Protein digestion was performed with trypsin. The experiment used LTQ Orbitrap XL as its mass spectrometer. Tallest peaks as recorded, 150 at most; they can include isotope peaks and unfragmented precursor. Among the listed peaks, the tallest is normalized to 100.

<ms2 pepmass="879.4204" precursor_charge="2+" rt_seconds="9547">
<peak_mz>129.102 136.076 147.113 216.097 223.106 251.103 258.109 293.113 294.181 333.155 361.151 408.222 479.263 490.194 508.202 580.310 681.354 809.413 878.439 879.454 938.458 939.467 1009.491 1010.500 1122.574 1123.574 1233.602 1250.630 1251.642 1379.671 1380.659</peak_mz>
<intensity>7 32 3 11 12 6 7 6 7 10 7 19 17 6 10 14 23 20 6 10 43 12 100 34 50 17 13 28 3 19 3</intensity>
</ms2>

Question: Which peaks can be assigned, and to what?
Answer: {"147.11": "y1 +K", "294.18": "y2 +F", "408.22": "y3 +N", "479.26": "y4 +A", "580.31": "y5 +T", "681.35": "y6 +T", "809.41": "y7 +Q", "938.46": "y8 +E", "1009.49": "y9 +A", "1122.57": "y10 +L", "1250.63": "y11 +Q", "1379.67": "y12 +E", "216.10": "b3 +GAS", "508.20": "b5 +YE", "129.10": "y1-H2O", "1233.60": "y11-NH3", "361.15": "b4-H2O", "490.19": "b5-H2O", "223.11": "internal SY-CO", "251.10": "internal SY", "258.11": "internal EQ", "293.11": "internal YE", "333.16": "internal ANF", "136.08": "imm(Y)", "939.47": "y8 isotope", "1010.50": "y9 isotope", "1123.57": "y10 isotope", "1251.64": "y11 isotope"}

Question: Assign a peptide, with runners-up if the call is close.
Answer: GASYEQLAEQTTANFK, probability 99%